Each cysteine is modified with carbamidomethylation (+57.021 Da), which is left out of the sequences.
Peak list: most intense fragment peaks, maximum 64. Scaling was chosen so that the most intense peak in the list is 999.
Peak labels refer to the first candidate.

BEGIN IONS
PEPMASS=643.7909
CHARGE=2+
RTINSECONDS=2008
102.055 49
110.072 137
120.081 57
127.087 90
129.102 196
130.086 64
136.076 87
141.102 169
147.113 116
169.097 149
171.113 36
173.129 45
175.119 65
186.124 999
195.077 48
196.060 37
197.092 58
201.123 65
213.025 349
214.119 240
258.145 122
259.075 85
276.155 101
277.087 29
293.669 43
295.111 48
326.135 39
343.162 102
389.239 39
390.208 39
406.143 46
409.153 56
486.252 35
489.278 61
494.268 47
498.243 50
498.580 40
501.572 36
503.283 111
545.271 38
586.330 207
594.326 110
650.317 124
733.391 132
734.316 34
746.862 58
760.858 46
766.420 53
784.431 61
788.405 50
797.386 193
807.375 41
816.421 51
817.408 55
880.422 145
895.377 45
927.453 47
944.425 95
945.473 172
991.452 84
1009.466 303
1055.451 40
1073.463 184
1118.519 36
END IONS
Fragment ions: Imm-E = 102.055, Imm-F = 120.081, y1-H2O = 129.102, y1-NH3 = 130.086, y1 = 147.113, a2 = 186.124, b2-NH3 = 197.092, b2 = 214.119, y2-H2O = 258.145, int. EM(+15.99)-H2O = 259.075, y2 = 276.155, int. EM(+15.99) = 277.087, int. M(+15.99)F = 295.111, b3-NH3 = 326.135, b3 = 343.162, y3 = 389.239, int. FM(+15.99)N = 409.153, y4-NH3 = 486.252, y4 = 503.283, y5 = 650.317, y6-CH4SO = 733.391, y6 = 797.386, y7-CH4SO = 880.422, y7 = 944.425, y8-CH4SO = 1009.466, y8-H2O = 1055.451, y8 = 1073.463
ID: NVEM(+15.99)FM(+15.99)NIEK, probability 0.99
Modified residues: oxidation on M4 and oxidation on M6; Calculated monoisotopic mass: 1285.5683 Da; Precursor mass error: -0.8 ppm; Share of listed intensity explained: 57%; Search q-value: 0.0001; Observed mass: 1285.567 Da; Order not shown by the fragments: N1-V2

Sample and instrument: Conditions of this sample: material: SDS-PAGE gel band of immunoprecipitate; treatment: immunoprecipitation with monoclonal antibody; extract: antibody pull-down, in-gel digest. Proteolysis: trypsin. Which fragmentation method? HCD.